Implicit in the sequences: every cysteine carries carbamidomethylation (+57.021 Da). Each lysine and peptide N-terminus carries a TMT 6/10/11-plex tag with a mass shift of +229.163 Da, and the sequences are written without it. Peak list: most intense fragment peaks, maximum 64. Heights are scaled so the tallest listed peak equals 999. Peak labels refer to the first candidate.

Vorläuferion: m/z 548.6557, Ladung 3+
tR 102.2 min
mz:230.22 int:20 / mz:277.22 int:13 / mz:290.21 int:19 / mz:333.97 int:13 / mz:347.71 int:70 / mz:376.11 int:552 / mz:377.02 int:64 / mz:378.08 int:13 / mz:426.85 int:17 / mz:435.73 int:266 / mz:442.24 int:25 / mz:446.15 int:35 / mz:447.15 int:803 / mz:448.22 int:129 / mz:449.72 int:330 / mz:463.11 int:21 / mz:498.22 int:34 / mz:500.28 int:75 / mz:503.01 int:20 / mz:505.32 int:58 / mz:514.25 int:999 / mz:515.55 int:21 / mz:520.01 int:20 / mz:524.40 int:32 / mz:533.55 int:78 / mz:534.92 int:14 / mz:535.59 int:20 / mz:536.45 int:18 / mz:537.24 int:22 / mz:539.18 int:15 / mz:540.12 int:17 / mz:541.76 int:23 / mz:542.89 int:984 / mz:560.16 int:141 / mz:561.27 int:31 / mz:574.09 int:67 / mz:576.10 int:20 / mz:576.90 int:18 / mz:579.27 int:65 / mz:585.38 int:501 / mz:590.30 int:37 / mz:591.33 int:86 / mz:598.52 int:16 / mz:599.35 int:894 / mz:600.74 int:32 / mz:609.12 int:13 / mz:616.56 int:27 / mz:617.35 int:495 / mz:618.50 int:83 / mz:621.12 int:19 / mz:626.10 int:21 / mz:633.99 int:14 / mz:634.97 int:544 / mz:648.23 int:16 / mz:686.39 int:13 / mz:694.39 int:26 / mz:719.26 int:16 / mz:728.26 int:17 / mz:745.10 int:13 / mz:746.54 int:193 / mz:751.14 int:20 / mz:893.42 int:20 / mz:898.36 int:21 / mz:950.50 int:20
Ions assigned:
b4^2	347.71
y1	376.11
y1 M+1	377.02
b2	442.24
y2	447.15
y2 M+1	448.22
b6^2	449.72
b7^2	514.25
y3	560.16
b3	579.27
b9-H2O^2	590.30
b9^2	599.35
y4	617.35
y4 M+1	618.50
b10^2	634.97
b4	694.39
y5	746.54
y6	893.42
b6	898.36
Best hit: IVHDGFEGLAK [0.99]
Error: +0.3 ppm
Bonds covered: 9 of 10
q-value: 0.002
Source protein: ATP-dependent 6-phosphofructokinase, liver type (Pfkl, P12382)
Position in protein: 434-444
Measured neutral mass: 1642.945 Da
Termini: one end was not made by the enzyme
Residues whose order the peaks leave open: I1-V2

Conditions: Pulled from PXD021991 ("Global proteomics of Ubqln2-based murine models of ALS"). The study's record names Homo sapiens and Mus musculus. Urea lysis, reduction/alkylation, methanol-chloroform precipitation, LysC/trypsin digestion, TMT10-plex labelling, basic-pH reversed-phase fractionation (12 fractions), nanoLC C18 with SPS-MS3 on an Orbitrap Fusion. Experimental condition: material: hippocampus; tmt channels: Ubqln2 knockout and wild type littermates mixed; method: TMT10-plex SPS-MS3, Orbitrap Fusion; fraction: 9. Proteins were digested with trypsin. Ion dissociation was performed by CID. Fragment masses are of low resolution, good to about 0.5 m/z.